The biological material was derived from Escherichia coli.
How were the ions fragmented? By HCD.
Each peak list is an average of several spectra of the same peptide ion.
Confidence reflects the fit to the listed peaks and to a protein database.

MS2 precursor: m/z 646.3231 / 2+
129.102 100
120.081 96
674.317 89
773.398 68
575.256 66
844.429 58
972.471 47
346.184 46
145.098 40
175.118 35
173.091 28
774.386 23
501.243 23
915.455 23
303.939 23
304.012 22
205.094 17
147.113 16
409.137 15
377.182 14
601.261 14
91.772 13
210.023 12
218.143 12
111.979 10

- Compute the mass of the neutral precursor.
  A neutral mass of 1290.632 Da follows from (m/z − 1.00728) × 2.

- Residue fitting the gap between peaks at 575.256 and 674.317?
  The gap equals 99.061 and corresponds to valine (V), which has a residue mass of 99.068.

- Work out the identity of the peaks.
  120.081 immonium F | 145.098 a2 | 173.091 b2 | 175.118 y1 | 205.094 int FG | 346.184 y3 | 377.182 b4 | 501.243 b6-18 | 575.256 y6 | 674.317 y7 | 773.398 y8 | 774.386 b9 | 844.429 y9 | 915.455 y10 | 972.471 y11

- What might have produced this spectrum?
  {"TAFGAAVVGGDNGR": 0.99}

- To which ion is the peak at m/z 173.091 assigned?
  m/z 173.091 is identified as b2, representing the first 2 residues (TA), charge 1+.

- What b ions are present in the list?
  b2, b4 and b9.

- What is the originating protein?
  Outer membrane protein assembly factor BamB (bamB, P77774), residues 202 to 215.

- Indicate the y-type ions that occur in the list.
  y1, y3, y6, y7, y8, y9, y10 and y11.